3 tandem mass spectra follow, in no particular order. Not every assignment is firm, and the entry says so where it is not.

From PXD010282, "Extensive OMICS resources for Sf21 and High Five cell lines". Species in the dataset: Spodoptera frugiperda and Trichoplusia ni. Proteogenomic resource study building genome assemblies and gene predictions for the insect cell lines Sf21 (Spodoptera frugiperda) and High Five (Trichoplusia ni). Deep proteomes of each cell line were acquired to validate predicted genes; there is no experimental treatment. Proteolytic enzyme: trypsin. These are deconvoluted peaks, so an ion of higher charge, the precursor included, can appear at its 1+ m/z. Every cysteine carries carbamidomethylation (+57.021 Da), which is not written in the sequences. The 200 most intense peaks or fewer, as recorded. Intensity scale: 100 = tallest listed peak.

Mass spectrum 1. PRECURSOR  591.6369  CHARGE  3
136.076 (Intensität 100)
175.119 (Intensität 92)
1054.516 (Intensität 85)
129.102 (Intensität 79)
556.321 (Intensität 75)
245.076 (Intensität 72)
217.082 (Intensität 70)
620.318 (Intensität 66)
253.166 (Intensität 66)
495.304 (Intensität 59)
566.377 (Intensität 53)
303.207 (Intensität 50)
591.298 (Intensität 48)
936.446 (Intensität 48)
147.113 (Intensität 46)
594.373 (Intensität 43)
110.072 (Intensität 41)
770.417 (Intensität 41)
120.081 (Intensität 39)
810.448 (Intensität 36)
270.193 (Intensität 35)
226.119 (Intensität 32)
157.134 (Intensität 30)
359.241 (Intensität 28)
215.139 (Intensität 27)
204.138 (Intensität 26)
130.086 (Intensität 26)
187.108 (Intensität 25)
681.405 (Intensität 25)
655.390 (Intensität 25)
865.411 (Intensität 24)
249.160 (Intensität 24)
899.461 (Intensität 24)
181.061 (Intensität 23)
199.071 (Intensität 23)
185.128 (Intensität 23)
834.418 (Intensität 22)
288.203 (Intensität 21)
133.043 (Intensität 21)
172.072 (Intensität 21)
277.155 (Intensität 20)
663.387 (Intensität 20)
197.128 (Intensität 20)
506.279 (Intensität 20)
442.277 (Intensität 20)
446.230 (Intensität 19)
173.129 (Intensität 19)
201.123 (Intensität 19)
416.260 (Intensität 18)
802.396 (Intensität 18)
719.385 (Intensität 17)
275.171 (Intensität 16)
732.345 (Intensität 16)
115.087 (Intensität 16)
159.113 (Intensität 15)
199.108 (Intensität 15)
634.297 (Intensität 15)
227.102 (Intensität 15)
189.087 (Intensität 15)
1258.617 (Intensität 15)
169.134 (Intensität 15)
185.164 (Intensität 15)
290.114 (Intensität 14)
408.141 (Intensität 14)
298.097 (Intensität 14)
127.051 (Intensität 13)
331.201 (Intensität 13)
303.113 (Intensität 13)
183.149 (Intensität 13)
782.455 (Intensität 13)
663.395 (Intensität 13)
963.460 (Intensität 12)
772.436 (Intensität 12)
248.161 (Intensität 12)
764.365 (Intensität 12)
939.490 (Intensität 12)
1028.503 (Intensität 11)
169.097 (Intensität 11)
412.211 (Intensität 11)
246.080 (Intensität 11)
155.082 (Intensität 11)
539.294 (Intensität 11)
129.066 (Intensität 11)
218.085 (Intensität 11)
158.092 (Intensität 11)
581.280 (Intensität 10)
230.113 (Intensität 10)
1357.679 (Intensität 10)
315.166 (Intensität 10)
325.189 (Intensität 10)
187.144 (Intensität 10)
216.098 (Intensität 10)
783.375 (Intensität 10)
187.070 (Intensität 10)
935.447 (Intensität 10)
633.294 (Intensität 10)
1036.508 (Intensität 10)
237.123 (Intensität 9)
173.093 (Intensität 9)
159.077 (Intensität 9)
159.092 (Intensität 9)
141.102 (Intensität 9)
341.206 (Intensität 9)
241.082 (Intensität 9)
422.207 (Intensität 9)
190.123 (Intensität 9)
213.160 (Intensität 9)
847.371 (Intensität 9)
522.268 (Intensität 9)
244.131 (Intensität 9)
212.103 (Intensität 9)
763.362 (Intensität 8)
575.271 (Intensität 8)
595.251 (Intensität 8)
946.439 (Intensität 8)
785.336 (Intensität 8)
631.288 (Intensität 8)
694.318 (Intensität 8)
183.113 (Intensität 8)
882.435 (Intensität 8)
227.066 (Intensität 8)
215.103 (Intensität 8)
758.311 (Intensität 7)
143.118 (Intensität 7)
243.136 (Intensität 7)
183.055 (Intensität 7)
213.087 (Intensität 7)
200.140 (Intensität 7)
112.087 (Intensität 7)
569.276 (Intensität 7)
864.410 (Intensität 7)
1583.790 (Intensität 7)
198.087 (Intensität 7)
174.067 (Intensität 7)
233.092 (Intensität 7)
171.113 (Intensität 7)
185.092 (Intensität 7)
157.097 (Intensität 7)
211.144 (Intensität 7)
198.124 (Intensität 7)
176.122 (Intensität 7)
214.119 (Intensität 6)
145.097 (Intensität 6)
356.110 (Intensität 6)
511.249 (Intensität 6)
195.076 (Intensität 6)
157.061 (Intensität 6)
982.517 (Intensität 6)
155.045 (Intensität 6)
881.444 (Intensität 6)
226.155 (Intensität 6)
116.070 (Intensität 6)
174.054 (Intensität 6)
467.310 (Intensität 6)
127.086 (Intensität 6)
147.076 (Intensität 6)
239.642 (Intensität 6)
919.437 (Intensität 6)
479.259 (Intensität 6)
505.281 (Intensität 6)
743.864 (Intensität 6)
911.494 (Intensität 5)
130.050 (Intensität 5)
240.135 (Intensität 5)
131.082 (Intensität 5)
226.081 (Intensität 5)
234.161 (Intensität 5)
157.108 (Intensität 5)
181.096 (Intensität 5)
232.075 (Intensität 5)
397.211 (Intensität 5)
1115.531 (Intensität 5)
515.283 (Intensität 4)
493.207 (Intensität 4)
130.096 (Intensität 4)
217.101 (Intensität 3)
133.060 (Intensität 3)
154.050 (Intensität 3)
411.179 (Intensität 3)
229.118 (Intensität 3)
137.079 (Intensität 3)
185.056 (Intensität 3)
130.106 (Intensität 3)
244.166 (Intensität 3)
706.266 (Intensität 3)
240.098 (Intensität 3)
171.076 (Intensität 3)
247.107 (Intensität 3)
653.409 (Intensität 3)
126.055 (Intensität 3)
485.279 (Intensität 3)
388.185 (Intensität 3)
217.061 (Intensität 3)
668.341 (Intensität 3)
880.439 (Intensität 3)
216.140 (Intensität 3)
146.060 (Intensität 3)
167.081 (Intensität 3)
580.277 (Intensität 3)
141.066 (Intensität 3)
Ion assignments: 175.119 is y1; 288.203 is y2; 359.241 is y3; 506.279 is y4; 620.318 is y5; 719.385 is y6; 834.418 is y7; 963.460 is y8; 270.193 is b2; 495.304 is b4; 594.373 is b5; 681.405 is b6; 341.206 is b6(2+); 810.448 is b7; 939.490 is b8; 1054.516 is b9; 157.108 is y1-18; 158.092 is y1-17; 442.277 is y4-64; 556.321 is y5-64; 655.390 is y6-64; 770.417 is y7-64; 899.461 is y8-64; 946.439 is y8-17; 1028.503 is y9-64; 1115.531 is y10-64; 631.288 is y11-17(2+); 253.166 is b2-17; 127.086 is b2-17(2+); 239.642 is b4-17(2+); 663.395 is b6-18; 397.211 is b7-17(2+); 1036.508 is b9-18; 467.310 is a4; 566.377 is a5; 653.409 is a6; 782.455 is a7; 911.494 is a8; 315.166 is internal QVS; 325.189 is internal PQV; 112.087 is imm. R-17; 176.122 is y1 isotope
ID: LRPQVSEEDVNM[Oxidation]AIR [99%]
Theoretical neutral mass: 1771.8887 Da
Precursor error: +0.1 ppm

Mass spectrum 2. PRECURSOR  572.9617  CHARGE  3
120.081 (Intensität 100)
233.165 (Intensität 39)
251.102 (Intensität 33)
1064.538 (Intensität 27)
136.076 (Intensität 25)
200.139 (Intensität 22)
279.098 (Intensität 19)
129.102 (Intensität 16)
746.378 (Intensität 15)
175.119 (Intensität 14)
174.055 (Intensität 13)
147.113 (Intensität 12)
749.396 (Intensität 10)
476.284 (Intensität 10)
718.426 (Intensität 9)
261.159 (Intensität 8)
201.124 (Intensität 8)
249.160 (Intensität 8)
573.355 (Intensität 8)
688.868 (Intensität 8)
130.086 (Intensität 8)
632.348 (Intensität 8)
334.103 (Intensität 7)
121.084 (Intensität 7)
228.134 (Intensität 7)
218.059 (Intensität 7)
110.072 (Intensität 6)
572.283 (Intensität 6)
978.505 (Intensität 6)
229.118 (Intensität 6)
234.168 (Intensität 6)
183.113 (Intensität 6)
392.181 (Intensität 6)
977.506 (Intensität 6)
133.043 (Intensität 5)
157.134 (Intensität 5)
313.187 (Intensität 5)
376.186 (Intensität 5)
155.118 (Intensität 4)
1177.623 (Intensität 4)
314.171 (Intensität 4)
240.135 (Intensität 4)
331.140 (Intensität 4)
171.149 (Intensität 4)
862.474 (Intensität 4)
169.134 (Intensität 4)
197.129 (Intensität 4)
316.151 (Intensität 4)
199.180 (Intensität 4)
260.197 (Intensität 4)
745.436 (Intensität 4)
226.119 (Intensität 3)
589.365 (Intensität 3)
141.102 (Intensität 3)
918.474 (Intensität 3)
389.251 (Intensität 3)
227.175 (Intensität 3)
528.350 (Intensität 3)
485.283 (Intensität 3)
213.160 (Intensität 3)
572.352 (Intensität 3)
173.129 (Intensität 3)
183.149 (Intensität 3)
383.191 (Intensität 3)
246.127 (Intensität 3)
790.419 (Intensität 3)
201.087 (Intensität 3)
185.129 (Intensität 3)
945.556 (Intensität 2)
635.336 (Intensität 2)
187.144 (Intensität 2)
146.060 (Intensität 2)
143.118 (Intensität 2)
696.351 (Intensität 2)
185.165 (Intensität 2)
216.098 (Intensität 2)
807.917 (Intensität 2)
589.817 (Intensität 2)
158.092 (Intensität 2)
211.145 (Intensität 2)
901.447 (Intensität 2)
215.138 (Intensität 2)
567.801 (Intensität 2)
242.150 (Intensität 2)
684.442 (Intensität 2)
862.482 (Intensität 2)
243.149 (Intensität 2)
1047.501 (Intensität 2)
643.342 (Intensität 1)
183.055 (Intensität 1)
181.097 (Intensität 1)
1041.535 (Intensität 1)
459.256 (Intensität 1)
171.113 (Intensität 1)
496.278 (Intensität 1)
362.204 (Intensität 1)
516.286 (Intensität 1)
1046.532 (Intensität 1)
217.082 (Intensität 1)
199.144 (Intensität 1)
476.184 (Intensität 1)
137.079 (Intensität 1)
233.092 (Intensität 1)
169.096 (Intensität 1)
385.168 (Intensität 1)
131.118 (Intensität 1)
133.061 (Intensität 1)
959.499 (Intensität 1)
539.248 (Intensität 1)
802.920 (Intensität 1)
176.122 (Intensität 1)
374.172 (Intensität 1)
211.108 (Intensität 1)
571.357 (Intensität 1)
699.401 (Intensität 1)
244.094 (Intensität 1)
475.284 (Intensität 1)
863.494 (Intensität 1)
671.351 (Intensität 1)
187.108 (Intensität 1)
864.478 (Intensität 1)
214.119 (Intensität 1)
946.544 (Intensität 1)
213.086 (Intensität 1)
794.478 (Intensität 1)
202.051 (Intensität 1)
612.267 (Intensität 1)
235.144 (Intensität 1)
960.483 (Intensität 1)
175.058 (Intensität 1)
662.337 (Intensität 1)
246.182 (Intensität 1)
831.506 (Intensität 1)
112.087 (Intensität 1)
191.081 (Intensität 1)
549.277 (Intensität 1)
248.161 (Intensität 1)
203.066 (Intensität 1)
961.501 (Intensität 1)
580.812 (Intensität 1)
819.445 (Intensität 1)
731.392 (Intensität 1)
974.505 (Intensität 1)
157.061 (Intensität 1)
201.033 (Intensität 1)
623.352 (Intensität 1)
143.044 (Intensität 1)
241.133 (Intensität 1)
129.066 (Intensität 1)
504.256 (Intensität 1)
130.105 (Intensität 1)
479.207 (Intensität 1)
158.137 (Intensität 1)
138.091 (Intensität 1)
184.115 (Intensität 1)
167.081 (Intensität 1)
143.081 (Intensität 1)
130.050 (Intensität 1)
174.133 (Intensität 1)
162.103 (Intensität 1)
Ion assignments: 147.113 is y1; 389.251 is y3; 476.284 is y4; 589.365 is y5; 749.396 is y6; 862.482 is y7; 977.506 is y8; 1064.538 is y9; 1177.623 is y10; 261.159 is b2; 376.186 is b3; 539.248 is b4; 129.102 is y1-18; 130.086 is y1-17; 459.256 is y4-17; 571.357 is y5-18; 731.392 is y6-18; 959.499 is y8-18; 960.483 is y8-17; 1046.532 is y9-18; 662.337 is y11-17(2+); 243.149 is b2-18; 233.165 is a2; 173.129 is internal LS-28; 183.113 is internal LS-18; 201.124 is internal LS; 203.066 is internal SD; 229.118 is internal LD; 251.102 is internal DY-28; 279.098 is internal DY; 316.151 is internal LSD; 392.181 is internal LDY; 476.184 is internal SDLC; 120.081 is imm. F; 133.043 is imm. C(cam); 136.076 is imm. Y; 121.084 is imm. F isotope; 130.105 is y1-18 isotope; 137.079 is imm. Y isotope; 174.133 is internal LS-28 isotope; 184.115 is internal LS-18 isotope; 234.168 is a2 isotope; 863.494 is y7 isotope; 978.505 is y8 isotope
ID: FLDYLSDLCISNKK as its M+1 isotope [99%]
Theoretical neutral mass: 1714.8600 Da

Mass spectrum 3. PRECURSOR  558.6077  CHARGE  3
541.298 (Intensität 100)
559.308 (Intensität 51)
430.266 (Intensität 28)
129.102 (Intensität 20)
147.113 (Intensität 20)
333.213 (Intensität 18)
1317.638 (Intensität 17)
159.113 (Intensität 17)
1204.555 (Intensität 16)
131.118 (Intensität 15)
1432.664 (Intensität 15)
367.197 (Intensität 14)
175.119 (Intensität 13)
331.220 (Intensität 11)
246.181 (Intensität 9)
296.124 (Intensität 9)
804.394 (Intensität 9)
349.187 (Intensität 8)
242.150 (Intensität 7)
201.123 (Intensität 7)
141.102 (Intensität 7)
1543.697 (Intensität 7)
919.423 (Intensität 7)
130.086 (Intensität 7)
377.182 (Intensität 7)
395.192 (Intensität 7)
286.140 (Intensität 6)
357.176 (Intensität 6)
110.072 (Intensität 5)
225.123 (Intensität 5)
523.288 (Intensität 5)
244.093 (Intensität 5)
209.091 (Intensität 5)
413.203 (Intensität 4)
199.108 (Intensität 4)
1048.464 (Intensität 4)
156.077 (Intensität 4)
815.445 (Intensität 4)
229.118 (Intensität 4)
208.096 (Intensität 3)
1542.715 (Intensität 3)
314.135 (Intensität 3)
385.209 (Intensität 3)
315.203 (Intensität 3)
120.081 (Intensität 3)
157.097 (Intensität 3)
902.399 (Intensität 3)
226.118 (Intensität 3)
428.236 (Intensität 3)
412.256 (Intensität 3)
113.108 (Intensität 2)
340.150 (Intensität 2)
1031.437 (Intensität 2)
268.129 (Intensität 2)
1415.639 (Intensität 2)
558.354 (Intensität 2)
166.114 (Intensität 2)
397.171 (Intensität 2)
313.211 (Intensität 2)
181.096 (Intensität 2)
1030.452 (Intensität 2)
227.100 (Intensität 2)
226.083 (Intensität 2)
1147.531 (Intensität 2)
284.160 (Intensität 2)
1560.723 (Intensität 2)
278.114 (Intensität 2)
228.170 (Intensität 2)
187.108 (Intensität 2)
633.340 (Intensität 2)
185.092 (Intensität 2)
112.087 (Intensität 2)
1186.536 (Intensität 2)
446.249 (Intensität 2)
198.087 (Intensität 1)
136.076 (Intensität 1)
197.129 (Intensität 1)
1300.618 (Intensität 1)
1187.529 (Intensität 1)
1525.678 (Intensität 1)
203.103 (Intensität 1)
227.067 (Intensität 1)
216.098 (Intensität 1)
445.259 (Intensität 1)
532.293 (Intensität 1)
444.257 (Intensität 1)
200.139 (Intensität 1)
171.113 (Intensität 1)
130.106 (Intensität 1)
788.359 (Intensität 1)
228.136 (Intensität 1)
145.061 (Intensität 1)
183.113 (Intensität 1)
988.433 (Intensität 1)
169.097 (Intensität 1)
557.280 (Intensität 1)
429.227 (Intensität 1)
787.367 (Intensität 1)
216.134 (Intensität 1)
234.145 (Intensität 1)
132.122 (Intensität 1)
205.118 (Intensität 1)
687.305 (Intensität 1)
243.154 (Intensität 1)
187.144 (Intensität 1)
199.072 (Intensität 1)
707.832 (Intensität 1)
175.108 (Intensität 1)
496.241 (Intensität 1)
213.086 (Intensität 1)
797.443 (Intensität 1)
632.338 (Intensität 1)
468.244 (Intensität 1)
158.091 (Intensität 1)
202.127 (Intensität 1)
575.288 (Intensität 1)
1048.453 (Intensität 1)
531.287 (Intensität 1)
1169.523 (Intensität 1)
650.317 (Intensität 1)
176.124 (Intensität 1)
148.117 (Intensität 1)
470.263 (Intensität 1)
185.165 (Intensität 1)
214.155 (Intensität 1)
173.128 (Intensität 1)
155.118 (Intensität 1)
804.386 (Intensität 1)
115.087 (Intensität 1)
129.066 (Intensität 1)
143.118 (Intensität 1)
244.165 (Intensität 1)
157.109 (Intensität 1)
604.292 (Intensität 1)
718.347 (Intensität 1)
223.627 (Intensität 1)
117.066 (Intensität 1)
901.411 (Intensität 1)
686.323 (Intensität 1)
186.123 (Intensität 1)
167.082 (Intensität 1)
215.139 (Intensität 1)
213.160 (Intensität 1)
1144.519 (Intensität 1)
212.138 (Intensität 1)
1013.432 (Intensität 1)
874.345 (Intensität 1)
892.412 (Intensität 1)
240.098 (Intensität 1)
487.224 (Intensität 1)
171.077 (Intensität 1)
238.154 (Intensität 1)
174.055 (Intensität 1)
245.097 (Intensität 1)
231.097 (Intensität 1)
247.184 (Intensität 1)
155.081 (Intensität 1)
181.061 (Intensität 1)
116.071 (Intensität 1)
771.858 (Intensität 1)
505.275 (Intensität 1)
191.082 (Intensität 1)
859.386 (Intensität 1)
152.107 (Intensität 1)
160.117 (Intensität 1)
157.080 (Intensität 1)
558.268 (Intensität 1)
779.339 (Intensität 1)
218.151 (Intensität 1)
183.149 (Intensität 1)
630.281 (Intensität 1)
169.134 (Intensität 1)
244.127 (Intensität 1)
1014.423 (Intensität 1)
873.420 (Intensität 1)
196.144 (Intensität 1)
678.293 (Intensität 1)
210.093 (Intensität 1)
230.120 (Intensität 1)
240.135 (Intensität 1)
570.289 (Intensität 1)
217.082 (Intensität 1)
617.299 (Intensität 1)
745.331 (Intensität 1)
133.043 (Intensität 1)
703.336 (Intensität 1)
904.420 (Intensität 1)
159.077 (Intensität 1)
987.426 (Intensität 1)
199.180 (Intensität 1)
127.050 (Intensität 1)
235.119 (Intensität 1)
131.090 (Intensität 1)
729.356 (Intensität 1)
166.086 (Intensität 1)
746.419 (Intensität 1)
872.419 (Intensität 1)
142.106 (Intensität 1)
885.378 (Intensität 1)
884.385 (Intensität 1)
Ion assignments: 175.119 is y1; 331.220 is y2; 166.114 is y2(2+); 445.259 is y3; 804.394 is y6; 919.423 is y7; 1048.464 is y8; 1147.531 is y9; 1204.555 is y10; 1317.638 is y11; 1432.664 is y12; 1560.723 is y13; 242.150 is b2; 357.176 is b3; 470.263 is b4; 157.109 is y1-18; 158.091 is y1-17; 313.211 is y2-18; 428.236 is y3-17; 686.323 is y5-17; 787.367 is y6-17; 901.411 is y7-18; 902.399 is y7-17; 1030.452 is y8-18; 1031.437 is y8-17; 1186.536 is y10-18; 1300.618 is y11-17; 650.317 is y11-18(2+); 1415.639 is y12-17; 707.832 is y12-18(2+); 1542.715 is y13-18; 1543.697 is y13-17; 771.858 is y13-18(2+); 225.123 is b2-17; 340.150 is b3-17; 214.155 is a2; 286.140 is internal DIG; 385.209 is internal DIGV; 112.087 is imm. R-17; 176.124 is y1 isotope; 243.154 is b2 isotope; 1187.529 is y10-18 isotope
ID: LQDIGVEN[Deamidated]TEENRR [50%]; or LQDIGVENTEEN[Deamidated]RR [50%]
The site of the modification is ambiguous.